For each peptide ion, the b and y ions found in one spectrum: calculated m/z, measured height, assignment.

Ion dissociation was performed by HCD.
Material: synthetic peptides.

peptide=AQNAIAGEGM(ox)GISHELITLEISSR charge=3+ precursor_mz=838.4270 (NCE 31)
'175.119' '91' "y1"
'200.103' '52' "b2"
'262.151' '7' "y2"
'296.158' '4' "y5(2+)"
'314.146' '67' "b3"
'349.183' '16' "y3"
'385.183' '100' "b4"
'403.224' '4' "y7(2+)"
'462.267' '11' "y4"
'498.267' '14' "b5"
'569.304' '2' "b6"
'591.310' '24' "y5"
'626.326' '5' "b7"
'649.359' '4' "y11(2+)"
'749.417' '5' "y13(2+)"
'798.378' '1' "b16(2+)"
'805.441' '18' "y7"
'812.390' '3' "b9"
'851.446' '29' "y15(2+)"
'879.956' '17' "y16(2+)"
'918.525' '21' "y8"
'944.478' '4' "y17(2+)"
'972.988' '55' "y18(2+)"
'1008.507' '47' "y19(2+)"
'1031.609' '6' "y9"
'1065.049' '37' "y20(2+)"
'1126.565' '6' "b22(2+)"
'1160.652' '18' "y10"
'1297.711' '15' "y11"
'1384.743' '26' "y12"
'1497.827' '10' "y13"
'1554.849' '4' "y14"

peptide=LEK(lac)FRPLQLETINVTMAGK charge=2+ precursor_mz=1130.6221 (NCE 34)
'147.113' '28' "y1"
'204.134' '80' "y2"
'243.134' '13' "b2"
'275.171' '100' "y3"
'406.212' '63' "y4"
'443.250' '25' "b3"
'507.260' '69' "y5"
'599.353' '26' "b9(2+)"
'606.328' '22' "y6"
'663.874' '30' "b10(2+)"
'714.398' '37' "b11(2+)"
'720.371' '18' "y7"
'746.420' '43' "b5"
'827.962' '15' "b13(2+)"
'877.496' '19' "b14(2+)"
'928.020' '9' "b15(2+)"
'934.503' '8' "y9"
'956.556' '18' "b7"
'1084.615' '52' "b8"
'1197.699' '21' "b9"
'1326.742' '45' "b10"
'1427.789' '45' "b11"
'1540.873' '34' "b12"
'1654.916' '27' "b13"
'1753.985' '13' "b14"
'1855.032' '12' "b15"

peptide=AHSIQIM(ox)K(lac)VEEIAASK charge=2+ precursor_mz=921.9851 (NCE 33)
'147.113' '16' "y1"
'209.103' '100' "b2"
'234.145' '28' "y2"
'296.135' '49' "b3"
'305.182' '22' "y3"
'376.219' '29' "y4"
'409.219' '10' "b4"
'489.303' '11' "y5"
'499.260' '9' "b8(2+)"
'537.278' '25' "b5"
'548.795' '6' "b9(2+)"
'613.316' '7' "b10(2+)"
'618.346' '13' "y6"
'650.362' '21' "b6"
'677.837' '7' "b11(2+)"
'747.388' '17' "y7"
'797.397' '11' "b7"
'846.457' '16' "y8"
'886.467' '5' "y15(2+)"
'997.514' '12' "b8"
'1046.573' '11' "y9"
'1096.582' '13' "b9"
'1193.608' '11' "y10"
'1225.625' '4' "b10"
'1306.692' '6' "y11"
'1354.667' '11' "b11"
'1434.751' '6' "y12"
'1547.835' '5' "y13"
'1634.867' '10' "y14"

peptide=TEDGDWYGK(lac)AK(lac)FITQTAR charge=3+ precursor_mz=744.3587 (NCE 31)
'159.092' '16' "W immonium"
'175.119' '77' "y1"
'231.098' '21' "b2"
'246.156' '6' "y2"
'288.659' '6' "y5(2+)"
'346.124' '4' "b3"
'347.204' '8' "y3"
'418.735' '7' "y7(2+)"
'475.262' '10' "y4"
'518.173' '10' "b5"
'554.311' '1' "y9(2+)"
'562.730' '4' "b9(2+)"
'576.310' '100' "y5"
'654.370' '2' "y10(2+)"
'682.880' '4' "y11(2+)"
'689.394' '58' "y6"
'698.307' '5' "b11(2+)"
'704.252' '5' "b6"
'764.412' '3' "y12(2+)"
'771.841' '1' "b12(2+)"
'836.462' '85' "y7"
'867.316' '5' "b7"
'924.337' '1' "b8"
'1036.579' '28' "y8"
'1107.616' '39' "y9"
'1195.490' '7' "b10"
'1307.732' '6' "y10"
'1364.753' '2' "y11"

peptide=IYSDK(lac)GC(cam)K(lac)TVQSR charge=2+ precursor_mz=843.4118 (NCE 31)
'175.119' '43' "y1"
'262.151' '55' "y2"
'277.155' '77' "b2"
'364.187' '17' "b3"
'390.210' '100' "y3"
'479.214' '18' "b4"
'489.278' '58' "y4"
'504.251' '3' "y8(2+)"
'548.753' '4' "b8(2+)"
'590.326' '68' "y5"
'679.330' '5' "b5"
'736.351' '37' "b6"
'786.870' '3' "y12(2+)"
'790.442' '70' "y6"
'950.472' '3' "y7"
'1007.494' '60' "y8"

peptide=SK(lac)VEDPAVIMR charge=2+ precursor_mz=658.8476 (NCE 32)
'175.119' '15' "y1"
'288.155' '100' "b2"
'295.178' '1' "y5(2+)"
'306.159' '7' "y2"
'316.150' '1' "b5(2+)"
'343.705' '1' "y6(2+)"
'387.224' '26' "b3"
'419.243' '9' "y3"
'449.729' '1' "b8(2+)"
'516.266' '4' "b4"
'518.312' '2' "y4"
'615.332' '4' "y10(2+)"
'631.293' '1' "b5"
'686.402' '91' "y6"
'728.346' '1' "b6"
'801.429' '19' "y7"
'898.452' '1' "b8"
'930.471' '41' "y8"
'1011.536' '1' "b9"
'1029.540' '48' "y9"

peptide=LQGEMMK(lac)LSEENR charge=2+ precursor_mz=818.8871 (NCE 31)
'175.119' '16' "y1"
'242.150' '92' "b2"
'289.162' '31' "y2"
'299.171' '27' "b3"
'418.204' '21' "y3"
'428.214' '16' "b4"
'474.243' '3' "y7(2+)"
'539.763' '2' "y8(2+)"
'545.767' '1' "b9(2+)"
'547.247' '22' "y4"
'559.254' '6' "b5"
'605.284' '2' "y9(2+)"
'634.279' '92' "y5"
'669.805' '1' "y10(2+)"
'690.295' '4' "b6"
'698.316' '1' "y11(2+)"
'731.831' '1' "b12(2+)"
'747.363' '89' "y6"
'762.345' '6' "y12(2+)"
'890.411' '4' "b7"
'947.479' '64' "y7"
'1003.495' '1' "b8"
'1078.520' '55' "y8"
'1090.527' '1' "b9"
'1209.560' '49' "y9"
'1219.570' '1' "b10"
'1338.603' '12' "y10"
'1348.612' '1' "b11"
'1395.624' '100' "y11"
'1523.683' '1' "y12"

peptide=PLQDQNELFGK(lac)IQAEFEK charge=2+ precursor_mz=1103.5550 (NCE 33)
'147.113' '66' "y1"
'211.144' '73' "b2"
'276.155' '21' "y2"
'339.203' '100' "b3"
'423.224' '69' "y3"
'454.230' '55' "b4"
'552.266' '38' "y4"
'582.288' '31' "b5"
'623.304' '69' "y5"
'751.362' '79' "y6"
'864.446' '65' "y7"
'1064.562' '27' "y8"
'1121.584' '94' "y9"
'1268.652' '71' "y10"
'1342.664' '25' "b11"
'1381.736' '36' "y11"

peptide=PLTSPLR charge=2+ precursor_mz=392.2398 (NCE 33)
'175.119' '23' "y1"
'211.144' '21' "b2"
'288.203' '2' "y2"
'312.192' '2' "b3"
'385.256' '13' "y3"
'399.224' '2' "b4"
'472.288' '18' "y4"
'573.336' '100' "y5"
'686.420' '56' "y6"